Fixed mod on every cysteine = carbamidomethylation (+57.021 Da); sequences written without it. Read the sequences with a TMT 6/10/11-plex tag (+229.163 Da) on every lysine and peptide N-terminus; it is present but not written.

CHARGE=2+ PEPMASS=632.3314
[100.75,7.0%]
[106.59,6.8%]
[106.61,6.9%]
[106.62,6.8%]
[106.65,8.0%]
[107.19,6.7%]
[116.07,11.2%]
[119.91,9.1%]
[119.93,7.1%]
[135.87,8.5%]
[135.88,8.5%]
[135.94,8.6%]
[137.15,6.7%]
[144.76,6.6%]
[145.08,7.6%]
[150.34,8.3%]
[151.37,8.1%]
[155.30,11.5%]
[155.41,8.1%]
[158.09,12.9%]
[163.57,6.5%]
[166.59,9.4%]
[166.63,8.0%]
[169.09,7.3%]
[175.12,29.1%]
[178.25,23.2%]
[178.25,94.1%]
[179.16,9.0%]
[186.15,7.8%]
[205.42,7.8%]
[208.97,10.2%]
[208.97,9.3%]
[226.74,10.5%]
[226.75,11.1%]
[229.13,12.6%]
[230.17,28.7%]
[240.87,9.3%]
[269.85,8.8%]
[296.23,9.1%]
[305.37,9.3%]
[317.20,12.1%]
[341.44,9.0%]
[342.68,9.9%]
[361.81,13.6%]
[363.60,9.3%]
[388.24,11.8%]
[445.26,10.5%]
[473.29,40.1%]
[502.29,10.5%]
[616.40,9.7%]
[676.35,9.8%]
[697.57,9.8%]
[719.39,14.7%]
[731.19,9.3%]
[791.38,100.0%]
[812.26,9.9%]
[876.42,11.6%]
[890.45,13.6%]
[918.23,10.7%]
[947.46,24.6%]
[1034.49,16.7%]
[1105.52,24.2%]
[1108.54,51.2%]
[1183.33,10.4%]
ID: SAGGSSDVQAR
Reliability: confident
Modifications: only the fixed ones
Chemical formula: C47[13C]4H87N16[15N]O20
Precursor mass error: +5.1 ppm
Share of listed intensity explained: 35%
Bonds covered: 8 of 10
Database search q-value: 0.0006
From protein: Uncharacterized protein (Dhaf_4416, B8FVL9)
Cleavage: one end was not made by the enzyme
Order not shown by the fragments: Q9-A10
Peak assignments:
158.09	y1-NH3
175.12	y1
229.13	y2-NH3
230.17	whole tag
317.20	b1
388.24	b2
445.26	b3
473.29	y4
502.29	b4
676.35	b6
791.38	b7
876.42	y9
890.45	b8
947.46	y10

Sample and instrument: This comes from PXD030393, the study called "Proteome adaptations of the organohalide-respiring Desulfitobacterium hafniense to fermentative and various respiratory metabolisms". Species: Desulfitobacterium hafniense DCB-2. Conditions of this sample: strain: DCB-2; material: cells; extract: OFF-Gel peptide fraction; fraction: 03. Digest: trypsin. The instrument in this experiment was Orbitrap Fusion Lumos; ions were fragmented by HCD.